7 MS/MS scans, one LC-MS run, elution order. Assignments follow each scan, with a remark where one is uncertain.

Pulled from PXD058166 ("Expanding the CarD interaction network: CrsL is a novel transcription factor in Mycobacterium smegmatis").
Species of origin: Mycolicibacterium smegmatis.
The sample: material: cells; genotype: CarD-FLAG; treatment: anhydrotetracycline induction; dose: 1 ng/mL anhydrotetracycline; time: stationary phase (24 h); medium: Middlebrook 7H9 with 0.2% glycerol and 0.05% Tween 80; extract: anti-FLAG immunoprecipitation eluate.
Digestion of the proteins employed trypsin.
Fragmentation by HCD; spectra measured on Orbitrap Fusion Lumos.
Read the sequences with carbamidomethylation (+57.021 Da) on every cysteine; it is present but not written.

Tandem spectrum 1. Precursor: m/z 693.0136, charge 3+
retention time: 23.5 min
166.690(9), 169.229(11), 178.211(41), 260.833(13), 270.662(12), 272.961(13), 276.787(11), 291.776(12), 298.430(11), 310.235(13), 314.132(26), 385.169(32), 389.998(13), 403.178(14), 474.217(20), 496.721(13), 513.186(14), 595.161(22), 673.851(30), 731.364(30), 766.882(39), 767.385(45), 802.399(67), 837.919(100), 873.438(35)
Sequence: [+42.0106]-TSTAAAADTSSVTPGRPSTTR
Confidence: 90%
Modifications: acetylation on the N-terminus; Theoretical neutral mass: 2076.0083 Da; Matched intensity: 68%
Identified fragments: 314.132 (b3-18); 385.169 (b4-18); 403.178 (b4); 474.217 (b5); 673.851 (y13^2); 731.364 (y14^2); 766.882 (y15^2); 767.385 (y15^2+i); 802.399 (y16^2); 837.919 (y17^2); 873.438 (y18^2)

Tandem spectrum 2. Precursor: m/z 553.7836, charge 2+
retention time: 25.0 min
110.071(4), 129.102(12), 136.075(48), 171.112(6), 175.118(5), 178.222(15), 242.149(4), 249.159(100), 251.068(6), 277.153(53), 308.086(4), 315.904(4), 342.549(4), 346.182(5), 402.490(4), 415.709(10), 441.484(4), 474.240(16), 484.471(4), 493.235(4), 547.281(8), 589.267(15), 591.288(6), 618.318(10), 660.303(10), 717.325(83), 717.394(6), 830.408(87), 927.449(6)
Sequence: YLLGADQNGR
Confidence: 99%
Modifications: none; Theoretical neutral mass: 1105.5516 Da; Matched intensity: 82%
Identified fragments: 136.075 (imm(Y)); 171.112 (int(LG)); 175.118 (y1); 242.149 (int(LGA)); 249.159 (a2); 277.153 (b2); 346.182 (y3); 415.709 (y8^2); 474.240 (y4); 589.267 (y5); 660.303 (y6); 717.325 (y7); 830.408 (y8)

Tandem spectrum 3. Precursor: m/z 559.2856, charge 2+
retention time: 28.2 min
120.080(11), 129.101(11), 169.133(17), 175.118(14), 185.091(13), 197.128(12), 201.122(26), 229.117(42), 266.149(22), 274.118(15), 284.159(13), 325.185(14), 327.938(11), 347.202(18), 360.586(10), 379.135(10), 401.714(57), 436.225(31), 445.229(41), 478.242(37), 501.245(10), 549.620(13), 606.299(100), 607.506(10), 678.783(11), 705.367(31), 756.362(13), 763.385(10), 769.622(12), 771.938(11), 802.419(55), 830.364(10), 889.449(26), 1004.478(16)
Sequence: LDSPVQMTAR
Confidence: 99%
Modifications: none; Theoretical neutral mass: 1116.5597 Da; Matched intensity: 78%
Identified fragments: 169.133 (int(PV-28)); 175.118 (y1); 185.091 (int(SP)); 197.128 (int(PV)); 201.122 (a2); 229.117 (b2); 266.149 (int(SPV-18)); 284.159 (int(SPV)); 325.185 (int(PVQ)); 347.202 (y3); 401.714 (y7^2); 436.225 (y8-18^2); 445.229 (y8^2); 478.242 (y4); 606.299 (y5); 705.367 (y6); 802.419 (y7); 889.449 (y8); 1004.478 (y9)

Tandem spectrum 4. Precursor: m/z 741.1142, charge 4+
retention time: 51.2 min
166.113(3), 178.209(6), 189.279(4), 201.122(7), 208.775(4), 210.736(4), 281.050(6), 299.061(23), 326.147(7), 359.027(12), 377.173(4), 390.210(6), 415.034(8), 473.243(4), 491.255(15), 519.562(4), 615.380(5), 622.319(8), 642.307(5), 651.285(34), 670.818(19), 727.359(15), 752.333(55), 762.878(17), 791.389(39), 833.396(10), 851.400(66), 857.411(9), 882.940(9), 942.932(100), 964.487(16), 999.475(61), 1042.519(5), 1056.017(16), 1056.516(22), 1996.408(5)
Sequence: LGEAAGGHRDTFAGLAGMGDLIVTCTSQR
Confidence: 90%
Modifications: only the fixed ones; Theoretical neutral mass: 2960.4233 Da; Matched intensity: 81%
Identified fragments: 201.122 (int(VT)); 326.147 (y5^2); 390.210 (y3); 473.243 (y4-18); 491.255 (y4); 642.307 (b13^2); 651.285 (y5); 670.818 (b14^2); 727.359 (b15^2); 752.333 (y6); 762.878 (b16^2); 791.389 (b17^2); 833.396 (y7-18); 851.400 (y7); 942.932 (b20^2); 964.487 (y8); 999.475 (b21^2); 1056.017 (b22^2); 1056.516 (b22^2+i)

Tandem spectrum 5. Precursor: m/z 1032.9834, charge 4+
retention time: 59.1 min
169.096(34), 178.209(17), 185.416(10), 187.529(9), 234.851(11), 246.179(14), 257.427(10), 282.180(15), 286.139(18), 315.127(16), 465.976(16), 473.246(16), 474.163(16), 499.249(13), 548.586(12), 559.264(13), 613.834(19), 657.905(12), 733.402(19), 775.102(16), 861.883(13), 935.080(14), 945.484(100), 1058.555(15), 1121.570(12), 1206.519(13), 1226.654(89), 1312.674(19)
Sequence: LDGAAAESSDPWNNAGTGHSALCELNYTPALPDGTIDISK
Confidence: 60%
Identified fragments: 169.096 (int(PA)); 282.180 (int(PAL)); 286.139 (b3); 315.127 (int(DGAA)); 473.246 (y9^2); 499.249 (b6); 613.834 (y12^2); 733.402 (y7); 945.484 (y9); 1058.555 (y10); 1206.519 (b24^2); 1226.654 (y12)

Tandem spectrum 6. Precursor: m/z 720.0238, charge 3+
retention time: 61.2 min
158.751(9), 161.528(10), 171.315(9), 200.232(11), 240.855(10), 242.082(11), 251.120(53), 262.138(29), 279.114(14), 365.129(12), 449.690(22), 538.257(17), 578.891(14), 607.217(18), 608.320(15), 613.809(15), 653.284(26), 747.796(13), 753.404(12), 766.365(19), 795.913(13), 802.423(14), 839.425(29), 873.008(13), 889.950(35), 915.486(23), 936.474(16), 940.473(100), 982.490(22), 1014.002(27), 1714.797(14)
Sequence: MFTTSGERAGLAGLLDEFSR
Confidence: 90%
Modifications: none; Theoretical neutral mass: 2157.0525 Da; Matched intensity: 54%
Identified fragments: 251.120 (a2); 279.114 (b2); 538.257 (y4); 653.284 (y5); 766.365 (y6); 795.913 (y15^2); 839.425 (y16^2); 889.950 (y17^2); 936.474 (y8); 940.473 (y18^2); 1014.002 (y19^2)

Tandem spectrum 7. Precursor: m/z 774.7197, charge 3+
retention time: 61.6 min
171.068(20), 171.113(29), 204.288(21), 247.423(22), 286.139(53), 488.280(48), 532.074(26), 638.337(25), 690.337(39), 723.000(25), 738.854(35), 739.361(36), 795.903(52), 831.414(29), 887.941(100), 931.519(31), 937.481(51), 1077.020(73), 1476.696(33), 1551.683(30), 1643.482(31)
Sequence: VADYVNALSDDVEKLSDAELR
Confidence: 90%
Modifications: none; Theoretical neutral mass: 2321.1387 Da; Matched intensity: 56%
Identified fragments: 171.113 (b2); 286.139 (b3); 488.280 (y4); 690.337 (y6); 738.854 (y13^2); 739.361 (y13^2+i); 887.941 (y16^2); 931.519 (y8); 937.481 (y17^2); 1476.696 (y13)